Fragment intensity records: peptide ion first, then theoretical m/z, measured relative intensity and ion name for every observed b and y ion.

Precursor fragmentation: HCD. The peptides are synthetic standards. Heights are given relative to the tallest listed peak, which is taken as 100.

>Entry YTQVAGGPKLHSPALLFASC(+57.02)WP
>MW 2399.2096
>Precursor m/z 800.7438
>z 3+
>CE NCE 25
m/z,abundance,label
116.071,100,y1
265.118,10,b2
302.150,30,y2
393.177,15,b3
492.245,13,b4
563.282,11,b5
576.812,5,b11^2+
704.373,14,b14^2+
760.915,17,b15^2+
817.457,47,b16^2+
890.991,43,b17^2+
919.475,5,y17^2+
926.509,47,b18^2+
970.025,29,b19^2+
1004.527,30,y19^2+
1050.041,33,b20^2+
1068.557,8,y20^2+
1143.080,16,b21^2+
1152.616,8,b11
1239.648,7,b12

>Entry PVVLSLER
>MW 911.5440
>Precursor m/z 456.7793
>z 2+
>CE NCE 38
m/z,abundance,label
175.119,34,y1
197.128,66,b2
296.197,17,b3
304.162,3,y2
417.246,4,y3
504.278,29,y4
617.362,53,y5
716.430,100,y6
815.499,36,y7

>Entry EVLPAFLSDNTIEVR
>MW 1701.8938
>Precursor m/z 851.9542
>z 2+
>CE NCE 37
m/z,abundance,label
175.119,20,y1
229.118,64,b2
274.187,35,y2
342.202,4,b3
403.230,9,y3
516.314,5,y4
617.362,10,y5
681.357,4,y12^2+
731.405,51,y6
846.432,25,y7
933.464,100,y8
1046.548,64,y9
1187.594,2,b11
1193.616,51,y10
1264.653,31,y11
1361.706,87,y12
1474.790,2,y13

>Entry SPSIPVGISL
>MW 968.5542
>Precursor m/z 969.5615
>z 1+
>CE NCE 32
m/z,abundance,label
132.102,1,y1
185.092,16,b2
219.134,23,y2
272.124,33,b3
332.218,2,y3
385.208,13,b4
389.239,5,y4
482.261,4,b5
488.308,4,y5
581.329,4,b6
585.361,100,y6
638.351,7,b7
698.445,4,y7
751.435,4,b8
838.467,1,b9
882.529,1,y9

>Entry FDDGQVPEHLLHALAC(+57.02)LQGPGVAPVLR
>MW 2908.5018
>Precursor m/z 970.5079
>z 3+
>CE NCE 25
m/z,abundance,label
175.119,9,y1
263.103,3,b2
288.203,3,y2
378.130,4,b3
387.271,1,y3
404.756,9,y8^2+
433.266,2,y9^2+
435.151,2,b4
484.324,27,y4
497.296,5,y10^2+
553.838,2,y11^2+
555.361,35,y5
563.210,19,b5
633.853,3,y12^2+
654.430,3,y6
662.278,29,b6
669.372,1,y13^2+
694.833,7,b12^2+
711.451,3,y7
725.914,1,y14^2+
730.352,17,b13^2+
761.432,1,y15^2+
786.894,21,b14^2+
808.504,61,y8
822.412,27,b15^2+
829.962,7,y16^2+
865.525,100,y9
886.504,2,y17^2+
902.428,20,b16^2+
943.046,2,y18^2+
958.970,21,b17^2+
993.584,39,y10
1011.575,3,y19^2+
1022.999,42,b18^2+
1025.432,2,b9
1051.510,25,b19^2+
1106.668,12,y11
1124.623,35,y21^2+
1128.547,2,b21^2+
1138.516,2,b10
1213.600,4,b23^2+
1251.600,4,b11
1266.697,12,y24^2+
1266.699,12,y12
1337.736,10,y13
1388.659,3,b12
1450.820,4,y14
1459.696,1,b13
1521.857,2,y15
1572.781,1,b14
1643.818,3,b15
1658.916,1,y16

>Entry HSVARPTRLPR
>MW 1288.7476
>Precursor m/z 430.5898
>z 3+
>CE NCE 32
m/z,abundance,label
175.119,34,y1
225.098,26,b2
272.172,7,y2
370.232,10,y6^2+
385.256,7,y3
395.204,3,b4
453.257,7,b8^2+
483.801,8,y8^2+
533.336,22,y9^2+
551.305,5,b5
576.852,100,y10^2+
739.457,6,y6